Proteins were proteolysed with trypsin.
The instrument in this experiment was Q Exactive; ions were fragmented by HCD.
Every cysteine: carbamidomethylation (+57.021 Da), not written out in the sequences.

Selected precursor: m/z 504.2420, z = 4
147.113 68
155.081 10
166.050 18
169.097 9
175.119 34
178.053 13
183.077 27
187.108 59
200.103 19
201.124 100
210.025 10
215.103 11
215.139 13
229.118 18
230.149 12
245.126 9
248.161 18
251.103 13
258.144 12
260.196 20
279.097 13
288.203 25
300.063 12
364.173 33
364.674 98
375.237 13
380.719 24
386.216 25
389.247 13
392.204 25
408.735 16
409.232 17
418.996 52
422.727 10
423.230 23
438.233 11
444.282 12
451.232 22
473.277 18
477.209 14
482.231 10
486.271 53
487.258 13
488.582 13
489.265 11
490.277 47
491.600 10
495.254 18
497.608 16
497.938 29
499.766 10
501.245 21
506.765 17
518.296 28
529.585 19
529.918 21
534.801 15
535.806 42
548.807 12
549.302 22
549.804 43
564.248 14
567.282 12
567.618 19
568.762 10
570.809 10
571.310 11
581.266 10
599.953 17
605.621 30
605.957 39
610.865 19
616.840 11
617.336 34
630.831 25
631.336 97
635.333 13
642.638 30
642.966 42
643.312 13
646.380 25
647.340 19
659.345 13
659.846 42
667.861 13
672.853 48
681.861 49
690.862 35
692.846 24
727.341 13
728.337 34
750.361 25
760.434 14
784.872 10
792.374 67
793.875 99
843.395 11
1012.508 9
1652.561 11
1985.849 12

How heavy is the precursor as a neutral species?
Neutral mass = 4 × (m/z − 1.00728) = 2012.939 Da.

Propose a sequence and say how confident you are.
AQDLSDDEKHDNKELTR (99%)

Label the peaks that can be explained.
175.12 [y_1], 183.08 [b_2-NH3], 200.10 [b_2], 380.72 [y_6++], 389.25 [y_3], 438.23 [y_7++], 506.77 [y_8++], 518.30 [y_4], 529.59 [y_13+++], 529.92 [y_13+++ iso1], 567.28 [y_14+++], 567.62 [y_14+++ iso1], 570.81 [y_9++], 571.31 [y_9++ iso1], 605.62 [y_15+++], 605.96 [y_15+++ iso1], 635.33 [y_10++], 646.38 [y_5], 692.85 [y_11++], 750.36 [y_12++], 760.43 [y_6], 784.87 [y_13-H2O++], 793.88 [y_13++], 1012.51 [y_8]

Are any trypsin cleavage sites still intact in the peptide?
2, on the C-terminal side of K9 and K13.